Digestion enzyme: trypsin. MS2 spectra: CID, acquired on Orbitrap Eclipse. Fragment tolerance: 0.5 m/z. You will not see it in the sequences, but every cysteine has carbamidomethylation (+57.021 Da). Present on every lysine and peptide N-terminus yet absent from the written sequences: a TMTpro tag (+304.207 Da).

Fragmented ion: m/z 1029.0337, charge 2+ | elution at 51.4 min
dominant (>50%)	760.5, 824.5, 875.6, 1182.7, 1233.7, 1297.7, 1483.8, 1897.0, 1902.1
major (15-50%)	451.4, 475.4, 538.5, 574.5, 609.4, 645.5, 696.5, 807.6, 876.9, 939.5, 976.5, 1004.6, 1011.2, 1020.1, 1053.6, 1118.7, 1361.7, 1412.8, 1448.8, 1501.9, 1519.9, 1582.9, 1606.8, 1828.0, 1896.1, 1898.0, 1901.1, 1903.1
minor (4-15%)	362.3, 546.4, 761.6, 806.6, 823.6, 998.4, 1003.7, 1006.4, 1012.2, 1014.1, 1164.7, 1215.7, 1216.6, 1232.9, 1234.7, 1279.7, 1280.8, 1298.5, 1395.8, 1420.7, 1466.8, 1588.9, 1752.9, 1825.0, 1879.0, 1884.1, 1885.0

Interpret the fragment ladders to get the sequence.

The precursor has m/z 1029.0337 and charge 2+, which gives a neutral mass of 2056.053 Da.

y series (read from the C-terminus; start 19.018, water plus a proton):
y1 451.4: +432.4 = K(+304.21)
y2 538.5: +87.1 = S
y3 609.4: +70.9 = A
y4 696.5: +87.1 = S
y5 824.5: +128.0 = Q
y6 939.5: +115.0 = D
y7 1053.6: +114.1 = N
y8 1182.7: +129.1 = E
y9 1297.7: +115.0 = D
y10 1412.8: +115.1 = D
y11 1483.8: +71.0 = A
y12 1582.9: +99.1 = V
Intact peptide (MH+) less the final y ion: 474.2 = a gap (could be A + V, or G + L/I, after taking off the terminal +304.21, in either order)

The b series is read from the N-terminus and starts from a proton (1.007):
b1 362.3: +361.3 = G with the terminal +304.21
b2 475.4: +113.1 = L/I
b3 574.5: +99.1 = V
b4 645.5: +71.0 = A
b5 760.5: +115.0 = D
b6 875.6: +115.1 = D
b7 1004.6: +129.0 = E
b8 1118.7: +114.1 = N
b9 1233.7: +115.0 = D
b10 1361.7: +128.0 = Q
b11 1448.8: +87.1 = S
b12 1519.9: +71.1 = A
b13 1606.8: +86.9 = S
Gap from the last b ion to MH+ - H2O: 432.2 = K(+304.21)

Match: GLVADDENDQSASK, calculated mass 2056.057 Da. Caveat: nothing in these steps tells L from I.

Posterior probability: 0.99
Labelled peaks: b9 at 1233.7, y9 at 1297.7, b5 at 760.5, b6 at 875.6, y11 at 1483.8, y8 at 1182.7, y5 at 824.5, b12 at 1519.9, y10 at 1412.8, y2 at 538.5, b3 at 574.5, b10 at 1361.7, y12 at 1582.9, b7 at 1004.6, y4 at 696.5, y5-NH3 at 807.6, y1 at 451.4, parent-H2O²⁺ at 1020.1, y3 at 609.4, b2 at 475.4, b11 at 1448.8, b8 at 1118.7, b13 at 1606.8, y6 at 939.5, y7 at 1053.6, b12-H2O at 1501.9, b4 at 645.5, y8-H2O at 1164.7, y5-H2O at 806.6, b13-H2O at 1588.9, b9 iso1 at 1234.7, a3 at 546.4, y9 iso1 at 1298.5, y9-H2O at 1279.7, b1 at 362.3, b5 iso1 at 761.6, b9-NH3 at 1216.6, b9-H2O at 1215.7, y10-NH3 at 1395.8, y11-NH3 at 1466.8